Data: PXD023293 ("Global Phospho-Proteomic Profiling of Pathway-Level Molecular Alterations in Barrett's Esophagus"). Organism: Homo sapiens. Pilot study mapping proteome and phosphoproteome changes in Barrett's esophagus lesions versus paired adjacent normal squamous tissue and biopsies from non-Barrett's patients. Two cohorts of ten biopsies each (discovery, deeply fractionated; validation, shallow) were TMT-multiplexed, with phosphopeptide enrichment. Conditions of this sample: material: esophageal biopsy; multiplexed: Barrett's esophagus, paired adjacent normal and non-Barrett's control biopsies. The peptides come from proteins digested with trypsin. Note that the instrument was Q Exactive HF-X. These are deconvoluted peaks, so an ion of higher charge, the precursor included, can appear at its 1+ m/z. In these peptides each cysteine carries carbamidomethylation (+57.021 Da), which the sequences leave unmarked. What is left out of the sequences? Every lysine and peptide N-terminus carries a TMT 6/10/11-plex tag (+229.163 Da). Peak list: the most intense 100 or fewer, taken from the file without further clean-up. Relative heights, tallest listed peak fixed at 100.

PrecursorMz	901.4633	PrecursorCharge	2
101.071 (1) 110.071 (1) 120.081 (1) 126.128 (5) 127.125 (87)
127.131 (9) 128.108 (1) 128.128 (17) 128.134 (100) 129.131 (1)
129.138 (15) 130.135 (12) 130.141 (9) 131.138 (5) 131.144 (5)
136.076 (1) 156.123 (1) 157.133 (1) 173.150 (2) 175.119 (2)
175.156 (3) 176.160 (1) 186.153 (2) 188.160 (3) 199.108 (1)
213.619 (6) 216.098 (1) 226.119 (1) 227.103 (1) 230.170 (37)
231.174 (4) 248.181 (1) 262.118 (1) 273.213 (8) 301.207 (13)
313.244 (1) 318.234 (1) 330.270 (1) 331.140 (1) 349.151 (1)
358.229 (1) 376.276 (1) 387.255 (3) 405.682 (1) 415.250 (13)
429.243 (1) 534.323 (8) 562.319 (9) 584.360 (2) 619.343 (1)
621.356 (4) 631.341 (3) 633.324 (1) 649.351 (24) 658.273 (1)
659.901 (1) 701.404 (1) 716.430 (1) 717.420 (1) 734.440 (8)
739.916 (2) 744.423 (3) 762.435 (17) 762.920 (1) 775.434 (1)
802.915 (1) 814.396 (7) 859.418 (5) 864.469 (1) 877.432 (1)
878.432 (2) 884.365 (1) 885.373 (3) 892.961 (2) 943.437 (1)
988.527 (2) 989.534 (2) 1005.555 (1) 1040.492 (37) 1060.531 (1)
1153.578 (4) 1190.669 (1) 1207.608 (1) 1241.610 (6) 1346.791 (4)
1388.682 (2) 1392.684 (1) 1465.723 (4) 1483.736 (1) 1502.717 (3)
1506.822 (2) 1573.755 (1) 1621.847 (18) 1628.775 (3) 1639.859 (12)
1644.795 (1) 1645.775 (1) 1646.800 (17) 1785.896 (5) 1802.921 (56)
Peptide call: ANFSLPEKCDY
P(correct): 0.99
Modified residues: only the fixed ones | Bond coverage: 7 of 10 | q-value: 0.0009 | Peptide ends: one end was not made by the enzyme | Order not fixed by the main ion series: K8-Y11
Annotation:
120.081  imm F
126.128  reporter ion
127.125  reporter ion
127.131  reporter ion
128.128  reporter ion
128.134  reporter ion
129.131  reporter ion
129.138  reporter ion
130.135  reporter ion
130.141  reporter ion
131.138  reporter ion
131.144  reporter ion
136.076  imm Y
230.170  tag ion
231.174  tag ion 13C
273.213  a1
301.207  b1
331.140  internal NFS-H2O
349.151  internal NFS
387.255  a2
415.250  b2
534.323  a3
562.319  b3
584.360  internal PEK
621.356  a4
631.341  b4-H2O
633.324  internal KCD
649.351  b4
734.440  a5
744.423  b5-H2O
762.435  b5
814.396  y4
859.418  internal PEKCD
943.437  y5
988.527  b7
989.534  b7 13C
1040.492  y6
1153.578  y7